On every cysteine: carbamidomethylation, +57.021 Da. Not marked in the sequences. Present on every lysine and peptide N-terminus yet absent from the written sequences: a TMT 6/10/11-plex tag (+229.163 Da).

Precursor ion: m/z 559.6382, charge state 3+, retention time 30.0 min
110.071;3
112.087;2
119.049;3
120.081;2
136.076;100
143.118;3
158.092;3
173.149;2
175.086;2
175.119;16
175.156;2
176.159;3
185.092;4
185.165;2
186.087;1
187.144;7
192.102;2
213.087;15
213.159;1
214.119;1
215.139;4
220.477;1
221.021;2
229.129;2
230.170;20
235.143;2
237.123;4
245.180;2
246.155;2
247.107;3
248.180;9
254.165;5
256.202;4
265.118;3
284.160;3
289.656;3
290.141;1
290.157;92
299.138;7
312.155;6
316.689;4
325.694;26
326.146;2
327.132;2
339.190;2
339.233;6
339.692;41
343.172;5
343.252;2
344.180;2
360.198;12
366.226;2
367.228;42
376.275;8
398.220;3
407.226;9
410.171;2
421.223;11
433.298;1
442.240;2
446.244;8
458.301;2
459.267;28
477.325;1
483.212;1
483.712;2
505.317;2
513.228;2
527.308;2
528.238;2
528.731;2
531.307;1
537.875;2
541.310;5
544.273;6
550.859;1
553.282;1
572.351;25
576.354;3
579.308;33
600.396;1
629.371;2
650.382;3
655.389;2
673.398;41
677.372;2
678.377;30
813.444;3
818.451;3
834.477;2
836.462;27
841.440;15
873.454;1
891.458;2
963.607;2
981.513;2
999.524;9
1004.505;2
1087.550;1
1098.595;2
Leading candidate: HPDVYYTLVNAR
How sure: almost certain
Mods: only the fixed ones
Molecular formula: C74[13C]4H118N19[15N]O21
Calculated mass: 1675.8885 Da
Precursor error: +2.5 ppm
Explained intensity: 80%
Bond coverage: 10 of 11
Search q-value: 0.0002
Precursor neutral mass: 1675.893 Da
Order taken from the database: P2-D3
Peaks accounted for:
110.071,imm H
112.087,imm R-NH3
136.076,imm Y
158.092,y1-NH3
175.119,y1
185.092,int(PD-CO)
185.165,int(LV-CO)
186.087,int(NA)
187.144,int(TL-CO)
213.087,int(PD)
213.159,int(LV)
214.119,int(VN)
215.139,int(TL)
229.129,y2-NH3
230.170,whole tag
237.123,int(YT-CO)
246.155,y2
247.107,int(YT-H2O)
265.118,int(YT)
290.157,b3²⁺
299.138,int(YY-CO)
312.155,int(PDV)
327.132,int(YY)
339.233,a1
339.692,b4²⁺
343.172,y3-NH3
360.198,y3
367.228,b1
421.223,b5²⁺
442.240,y4-NH3
459.267,y4
544.273,b7-H2O²⁺
553.282,b7²⁺
572.351,y5
579.308,b3
650.382,a4
655.389,y6-H2O
673.398,y6
678.377,b4
813.444,a5
818.451,y7-H2O
836.462,y7
841.440,b5
981.513,y8-H2O
999.524,y8
1004.505,b6
1098.595,y9

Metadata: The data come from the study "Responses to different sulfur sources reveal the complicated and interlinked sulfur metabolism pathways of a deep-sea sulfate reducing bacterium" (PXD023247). This sample is of Oceanidesulfovibrio marinus origin. Conditions of this sample: run type: fraction series; strain: CS1; material: cells. Cleaved with trypsin. Run on Q Exactive Plus, fragmented with HCD.